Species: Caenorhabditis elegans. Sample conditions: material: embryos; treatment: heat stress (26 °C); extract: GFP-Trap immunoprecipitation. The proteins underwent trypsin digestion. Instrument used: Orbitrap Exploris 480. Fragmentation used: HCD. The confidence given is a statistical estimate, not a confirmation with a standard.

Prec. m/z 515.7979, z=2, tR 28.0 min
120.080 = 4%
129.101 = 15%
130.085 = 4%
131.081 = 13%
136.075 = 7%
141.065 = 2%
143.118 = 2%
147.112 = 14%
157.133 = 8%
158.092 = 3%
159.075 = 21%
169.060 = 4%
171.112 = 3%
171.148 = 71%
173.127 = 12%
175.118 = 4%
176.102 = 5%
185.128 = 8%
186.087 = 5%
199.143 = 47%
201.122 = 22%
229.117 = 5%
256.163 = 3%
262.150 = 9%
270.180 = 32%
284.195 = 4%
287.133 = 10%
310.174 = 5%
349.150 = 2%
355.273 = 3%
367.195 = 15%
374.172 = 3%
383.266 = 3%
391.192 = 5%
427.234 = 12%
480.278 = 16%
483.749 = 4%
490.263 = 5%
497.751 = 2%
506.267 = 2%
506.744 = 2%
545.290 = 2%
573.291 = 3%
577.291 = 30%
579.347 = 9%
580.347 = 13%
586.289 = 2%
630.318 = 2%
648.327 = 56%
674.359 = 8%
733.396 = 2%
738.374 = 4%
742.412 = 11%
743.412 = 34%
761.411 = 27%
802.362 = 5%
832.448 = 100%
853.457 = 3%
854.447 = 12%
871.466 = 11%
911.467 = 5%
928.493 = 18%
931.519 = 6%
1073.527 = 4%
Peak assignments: {"AS-CO internal": 131.08, "AS-H2O internal": 141.07, "VA-CO internal": 143.12, "AL-CO internal": 157.13, "y1-NH3": 158.09, "AS internal": 159.08, "VA internal": 171.11, "a2": 171.15, "y1": 175.12, "AL internal": 185.13, "b2": 199.14, "VE-CO internal": 201.12, "VE internal": 229.12, "ALA internal": 256.16, "y2": 262.15, "b3": 270.18, "VAL internal": 284.20, "b4": 383.27, "y3": 391.19, "y4": 490.26, "y5": 577.29, "y6-H2O": 630.32, "y6": 648.33, "y7": 761.41, "y8": 832.45, "y9": 931.52}
Top candidate: VVALASVESR, probability 99%
Modifications: none; Chemical formula: C44H79N13O15; Precursor mass error: -0.6 ppm; Matched intensity: 63%; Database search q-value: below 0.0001; Protein's organism: Caenorhabditis elegans; Observed mass: 1029.581 Da